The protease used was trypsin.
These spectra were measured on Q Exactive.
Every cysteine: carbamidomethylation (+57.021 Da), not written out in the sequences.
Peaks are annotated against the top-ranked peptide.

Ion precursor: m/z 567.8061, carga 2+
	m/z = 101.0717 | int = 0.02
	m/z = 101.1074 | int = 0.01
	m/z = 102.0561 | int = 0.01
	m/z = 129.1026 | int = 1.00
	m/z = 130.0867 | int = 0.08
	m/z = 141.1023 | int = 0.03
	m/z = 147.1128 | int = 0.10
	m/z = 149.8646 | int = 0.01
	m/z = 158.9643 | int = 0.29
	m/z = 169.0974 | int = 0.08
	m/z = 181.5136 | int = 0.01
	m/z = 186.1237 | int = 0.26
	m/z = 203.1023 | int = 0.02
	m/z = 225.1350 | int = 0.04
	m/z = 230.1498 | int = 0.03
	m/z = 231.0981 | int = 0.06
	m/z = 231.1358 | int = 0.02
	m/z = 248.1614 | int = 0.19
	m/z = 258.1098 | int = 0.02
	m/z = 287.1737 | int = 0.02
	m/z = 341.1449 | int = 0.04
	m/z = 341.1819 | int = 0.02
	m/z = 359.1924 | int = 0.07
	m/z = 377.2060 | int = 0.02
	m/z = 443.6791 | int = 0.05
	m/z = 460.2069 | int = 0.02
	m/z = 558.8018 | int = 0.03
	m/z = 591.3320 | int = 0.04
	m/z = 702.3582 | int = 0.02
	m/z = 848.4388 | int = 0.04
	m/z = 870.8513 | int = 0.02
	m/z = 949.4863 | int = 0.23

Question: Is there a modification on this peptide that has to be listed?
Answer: No, none.

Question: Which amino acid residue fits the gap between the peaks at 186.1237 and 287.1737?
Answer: The interval measures 101.0500 and matches threonine (T), residue mass 101.0477.

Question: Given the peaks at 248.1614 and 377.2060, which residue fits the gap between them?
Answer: The step is 129.0446; glutamate (E) has residue mass 129.0426 and matches it.

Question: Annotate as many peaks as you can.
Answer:
147.1128  y1 +K
248.1614  y2 +T
377.2060  y3 +E
591.3320  y5 +TL
848.4388  y7 +EQ
949.4863  y8 +T
186.1237  b2 +GK
287.1737  b3 +T
129.1026  y1-H2O
130.0867  y1-NH3
230.1498  y2-H2O
231.1358  y2-NH3
359.1924  y3-H2O
702.3582  y6-NH3
169.0974  b2-NH3
558.8018  p-H2O^2
203.1023  TE-CO internal
231.0981  TE internal
258.1098  EQ internal
460.2069  TEQT internal
101.0717  imm. Q
101.1074  imm. K
102.0561  imm. E

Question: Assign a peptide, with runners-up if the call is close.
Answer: {"GKTEQTLETK": "99%"}